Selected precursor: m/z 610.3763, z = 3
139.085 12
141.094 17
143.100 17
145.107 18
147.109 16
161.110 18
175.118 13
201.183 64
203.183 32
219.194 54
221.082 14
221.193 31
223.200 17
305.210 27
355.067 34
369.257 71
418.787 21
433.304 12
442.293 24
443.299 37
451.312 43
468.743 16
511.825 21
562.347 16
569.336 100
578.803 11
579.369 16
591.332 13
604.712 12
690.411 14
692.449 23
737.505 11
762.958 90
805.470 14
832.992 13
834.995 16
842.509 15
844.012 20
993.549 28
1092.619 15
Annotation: 305.210 is cleaved tag; 369.257 is b1^2+; 418.787 is b2^2+; 433.304 is y1-H2O; 451.312 is y1; 511.825 is b4^2+; 562.347 is y2-NH3; 569.336 is b5^2+; 579.369 is y2; 604.712 is p-NH3^3+; 692.449 is y3; 737.505 is b1; 993.549 is y6; 1092.619 is y7
Putative IDs: {"[+304.2054]-K[+304.2054]VGEDIQK[+304.2054]": 0.99}
Mods: an iTRAQ 8-plex tag on the N-terminus, an iTRAQ 8-plex tag on K1 and an iTRAQ 8-plex tag on K8
Elemental formula: C60[13C]21H141N20[15N]3O23
Calculated mass: 1828.1186 Da
Mass error: -6.3 ppm
Neutral mass: 1828.107 Da

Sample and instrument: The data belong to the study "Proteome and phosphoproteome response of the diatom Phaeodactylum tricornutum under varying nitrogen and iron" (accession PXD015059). The origin of the sample is Phaeodactylum tricornutum. The sample: material: cells; fraction: fraction 4. Run on LTQ Orbitrap Velos.